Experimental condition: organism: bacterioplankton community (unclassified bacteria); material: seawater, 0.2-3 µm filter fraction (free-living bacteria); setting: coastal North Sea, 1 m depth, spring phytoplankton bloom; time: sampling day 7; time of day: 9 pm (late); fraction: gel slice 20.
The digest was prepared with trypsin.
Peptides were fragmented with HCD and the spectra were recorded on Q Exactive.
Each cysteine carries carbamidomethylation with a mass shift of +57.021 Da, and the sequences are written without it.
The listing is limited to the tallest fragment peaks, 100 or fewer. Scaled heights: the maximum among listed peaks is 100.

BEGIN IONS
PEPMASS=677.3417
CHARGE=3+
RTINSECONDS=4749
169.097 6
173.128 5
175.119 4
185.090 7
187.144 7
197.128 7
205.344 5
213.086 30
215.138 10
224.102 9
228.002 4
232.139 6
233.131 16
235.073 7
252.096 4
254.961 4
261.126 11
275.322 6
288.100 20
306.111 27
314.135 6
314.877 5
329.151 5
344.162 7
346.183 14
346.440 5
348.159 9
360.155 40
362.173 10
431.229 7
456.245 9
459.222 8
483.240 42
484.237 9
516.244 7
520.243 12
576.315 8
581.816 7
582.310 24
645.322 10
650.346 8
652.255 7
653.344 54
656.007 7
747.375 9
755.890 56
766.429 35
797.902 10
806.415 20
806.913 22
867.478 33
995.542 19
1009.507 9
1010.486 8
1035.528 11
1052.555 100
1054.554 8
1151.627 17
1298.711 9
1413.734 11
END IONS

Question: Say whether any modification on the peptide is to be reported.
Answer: Yes, as follows: oxidation on M3.

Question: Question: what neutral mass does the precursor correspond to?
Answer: M = (m/z − 1.00728) × 3 = 2029.003 Da.

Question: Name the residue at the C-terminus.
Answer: Arginine (R).

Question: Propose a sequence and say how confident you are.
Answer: ASM[Oxidation]ITPDFVGQTIAVHNGR (0.99)

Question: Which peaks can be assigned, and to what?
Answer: 175.12: y1, 185.09: int(PD-CO), 187.14: int(IT-CO), 197.13: int(IT-H2O), 213.09: int(PD), 215.14: int(IT), 232.14: y2, 233.13: int(M[Oxidation]I-CO), 235.07: int(SM[Oxidation]), 261.13: int(M[Oxidation]I), 288.10: b3-H2O, 306.11: b3, 314.14: int(TPD), 329.15: y3-NH3, 344.16: int(M[Oxidation]IT-H2O), 346.18: y3, 348.16: int(SM[Oxidation]I), 360.16: int(PDF), 362.17: int(M[Oxidation]IT), 456.25: b5-CH4SO, 459.22: int(PDFV), 483.24: y4, 516.24: int(PDFVG), 520.24: b5, 576.32: y11^2+, 582.31: y5, 653.34: y6, 656.01: p-CH4SO^3+, 747.38: y14-NH3^2+, 755.89: y14^2+, 766.43: y7, 797.90: y15-NH3^2+, 806.42: y15^2+, 806.91: y15^2+ iso1, 867.48: y8, 995.54: y9, 1035.53: y10-NH3, 1052.56: y10, 1151.63: y11, 1413.73: y13

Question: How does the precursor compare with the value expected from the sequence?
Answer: The theoretical m/z is 677.3423, which gives an error of -0.9 ppm.

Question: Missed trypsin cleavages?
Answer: Count: 0.